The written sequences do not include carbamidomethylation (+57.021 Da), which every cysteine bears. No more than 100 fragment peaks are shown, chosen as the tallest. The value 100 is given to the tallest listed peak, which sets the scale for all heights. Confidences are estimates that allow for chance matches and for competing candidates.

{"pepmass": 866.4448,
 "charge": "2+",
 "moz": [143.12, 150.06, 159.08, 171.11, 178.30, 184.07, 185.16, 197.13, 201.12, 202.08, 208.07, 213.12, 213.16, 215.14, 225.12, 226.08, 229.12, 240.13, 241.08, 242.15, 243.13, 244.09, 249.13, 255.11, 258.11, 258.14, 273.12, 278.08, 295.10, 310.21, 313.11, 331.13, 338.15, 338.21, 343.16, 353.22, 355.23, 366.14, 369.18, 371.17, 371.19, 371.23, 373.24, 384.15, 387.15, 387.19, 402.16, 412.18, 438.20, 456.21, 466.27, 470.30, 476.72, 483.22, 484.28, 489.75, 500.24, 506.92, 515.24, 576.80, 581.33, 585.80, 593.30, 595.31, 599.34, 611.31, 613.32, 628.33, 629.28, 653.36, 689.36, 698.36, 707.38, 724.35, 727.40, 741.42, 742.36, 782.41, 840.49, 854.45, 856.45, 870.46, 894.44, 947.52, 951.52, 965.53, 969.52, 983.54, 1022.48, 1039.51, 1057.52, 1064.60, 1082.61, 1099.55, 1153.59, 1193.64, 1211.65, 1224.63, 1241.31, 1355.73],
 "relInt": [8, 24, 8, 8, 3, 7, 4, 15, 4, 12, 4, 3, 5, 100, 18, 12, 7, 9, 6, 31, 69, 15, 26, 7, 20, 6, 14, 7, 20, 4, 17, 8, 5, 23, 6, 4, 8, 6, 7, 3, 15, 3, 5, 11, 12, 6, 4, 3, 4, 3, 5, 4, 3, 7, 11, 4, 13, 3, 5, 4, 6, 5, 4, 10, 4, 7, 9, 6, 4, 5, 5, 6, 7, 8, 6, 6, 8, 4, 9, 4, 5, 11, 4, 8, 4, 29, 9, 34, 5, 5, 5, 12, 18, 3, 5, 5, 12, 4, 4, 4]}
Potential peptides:
1. EILQEEKLVENSAVM [0.99]
Mods: none
Formula: C74H126N18O27S
Calculated mass: 1730.8761 Da
Mass error: -0.6 ppm
Cleavages seen: 10 of 14
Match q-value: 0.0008
Source protein: Probable ornithine aminotransferase, mitochondrial (oatr-1, Q18040)
Location: 319-333
Species: Caenorhabditis elegans
Specificity: one end was not made by the enzyme
Order taken from the database: E1-I2, L3-Q4, N11-A13
What each peak is: 143.12: internal AV-CO, 150.06: y1, 159.08: internal SA, 171.11: internal AV, 184.07: internal NS-H2O, 185.16: internal LV-CO, 201.12: internal VE-CO, 202.08: internal NS, 213.16: internal LV, 215.14: a2, 225.12: b2-H2O, 226.08: internal EN-H2O, 229.12: internal VE, 240.13: internal EK-H2O, 242.15: internal LQ, 243.13: b2, 244.09: internal EN, 249.13: y2, 255.11: internal NSA-H2O, 258.11: internal QE, 258.14: internal EK, 273.12: internal NSA, 313.11: internal ENS-H2O, 331.13: internal ENS, 338.21: b3-H2O, 343.16: internal VEN, 353.22: internal EKL-H2O, 355.23: internal ILQ, 369.18: internal EEK-H2O, 371.19: internal LQE, 371.23: internal EKL, 387.15: internal QEE, 387.19: internal EEK, 402.16: internal ENSA, 466.27: b4-H2O, 470.30: internal EKLV, 484.28: b4, 500.24: internal LQEE, 515.24: internal QEEK, 595.31: b5-H2O, 613.32: b5, 698.36: b12-NH3++, 724.35: b6-H2O, 742.36: b6, 870.46: b7, 965.53: b8-H2O, 983.54: b8, 1064.60: b9-H2O, 1082.61: b9, 1193.64: b10-H2O, 1211.65: b10

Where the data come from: The sample is from Caenorhabditis elegans. The study asks whether the disordered C-terminal domain of the synaptonemal complex protein SYP-4 carries phosphorylation sites that regulate meiotic crossovers in C. elegans. HA-tagged SYP-4 was immunoprecipitated from meiotic nuclei of synchronised young adults (three biological replicates; two trypsin-digested, one chymotrypsin-digested) and analysed for phosphosites. There are no treatment or genotype comparisons. Enzyme used for proteolysis: chymotrypsin.